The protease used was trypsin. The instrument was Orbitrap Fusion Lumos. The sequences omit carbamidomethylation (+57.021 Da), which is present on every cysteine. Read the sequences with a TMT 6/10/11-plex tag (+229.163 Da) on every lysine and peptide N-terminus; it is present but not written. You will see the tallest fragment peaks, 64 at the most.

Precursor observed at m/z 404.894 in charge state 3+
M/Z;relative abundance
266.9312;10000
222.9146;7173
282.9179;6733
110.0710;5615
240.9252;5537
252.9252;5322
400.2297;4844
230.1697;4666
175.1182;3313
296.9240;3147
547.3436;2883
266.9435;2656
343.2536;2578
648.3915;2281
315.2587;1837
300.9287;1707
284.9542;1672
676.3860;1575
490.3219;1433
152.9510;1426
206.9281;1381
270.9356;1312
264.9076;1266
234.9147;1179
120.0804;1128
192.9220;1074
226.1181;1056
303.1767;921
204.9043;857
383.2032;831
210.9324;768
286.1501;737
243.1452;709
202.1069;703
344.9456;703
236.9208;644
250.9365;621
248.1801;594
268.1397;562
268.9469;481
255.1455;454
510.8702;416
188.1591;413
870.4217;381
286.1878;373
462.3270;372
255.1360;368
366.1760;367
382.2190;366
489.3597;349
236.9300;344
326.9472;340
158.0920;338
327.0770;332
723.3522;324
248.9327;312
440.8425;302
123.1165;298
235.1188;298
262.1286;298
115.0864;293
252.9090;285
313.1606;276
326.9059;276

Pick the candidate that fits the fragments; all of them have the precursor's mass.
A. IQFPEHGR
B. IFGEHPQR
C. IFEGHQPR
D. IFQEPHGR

B.

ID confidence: near certain, 99%
Identified fragments: 110.0710 imm H, 120.0804 imm F, 158.0920 y(1)-NH3, 175.1182 y(1), 230.1697 tag ion, 286.1501 y(2)-NH3, 303.1767 y(2), 315.2587 a(1), 343.2536 b(1), 382.2190 y(3)-H2O, 383.2032 y(3)-NH3, 400.2297 y(3), 462.3270 a(2), 490.3219 b(2), 547.3436 b(3), 648.3915 a(4), 676.3860 b(4), 723.3522 y(6), 870.4217 y(7)